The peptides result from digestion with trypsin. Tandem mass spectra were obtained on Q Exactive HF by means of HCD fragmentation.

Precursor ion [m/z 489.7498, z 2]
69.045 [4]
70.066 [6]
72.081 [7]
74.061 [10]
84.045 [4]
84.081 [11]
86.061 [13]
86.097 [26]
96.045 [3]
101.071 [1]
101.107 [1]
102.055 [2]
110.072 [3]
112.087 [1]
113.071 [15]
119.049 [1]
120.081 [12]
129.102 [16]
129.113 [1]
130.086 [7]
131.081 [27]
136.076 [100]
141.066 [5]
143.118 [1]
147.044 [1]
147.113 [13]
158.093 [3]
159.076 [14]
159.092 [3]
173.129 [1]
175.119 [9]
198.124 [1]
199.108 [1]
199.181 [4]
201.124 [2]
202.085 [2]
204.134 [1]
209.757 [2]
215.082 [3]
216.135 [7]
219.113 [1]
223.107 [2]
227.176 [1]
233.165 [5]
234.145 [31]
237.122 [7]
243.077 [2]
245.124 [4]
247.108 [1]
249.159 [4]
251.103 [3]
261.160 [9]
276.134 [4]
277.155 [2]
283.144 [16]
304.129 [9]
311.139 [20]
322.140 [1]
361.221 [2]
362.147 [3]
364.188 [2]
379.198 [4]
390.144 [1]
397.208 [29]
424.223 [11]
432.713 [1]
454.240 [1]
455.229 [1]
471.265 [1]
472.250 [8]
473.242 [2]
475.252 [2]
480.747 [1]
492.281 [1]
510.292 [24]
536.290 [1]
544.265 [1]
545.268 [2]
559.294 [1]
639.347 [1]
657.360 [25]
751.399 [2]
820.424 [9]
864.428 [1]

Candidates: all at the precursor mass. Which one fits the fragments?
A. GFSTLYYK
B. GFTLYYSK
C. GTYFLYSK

The answer is C.

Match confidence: almost certain, 99%
Peak identities: 74.06: immonium T, 84.08: immonium K-NH3, 86.10: immonium L/I, 101.11: immonium K, 120.08: immonium F, 129.10: y1-H2O, 130.09: y1-NH3, 131.08: a2, 136.08: immonium Y, 141.07: b2-H2O, 147.11: y1, 159.08: b2, 216.14: y2-H2O, 223.11: internal YS-CO, 233.17: internal FL-CO, 234.15: y2, 249.16: internal LY-CO, 251.10: internal YS, 261.16: internal FL, 277.16: internal LY, 283.14: internal YF-CO, 304.13: b3-H2O, 311.14: internal YF, 322.14: b3, 364.19: internal LYS, 379.20: y3-H2O, 397.21: y3, 424.22: internal YFL, 480.75: precursor-H2O++, 492.28: y4-H2O, 510.29: y4, 639.35: y5-H2O, 657.36: y5, 820.42: y6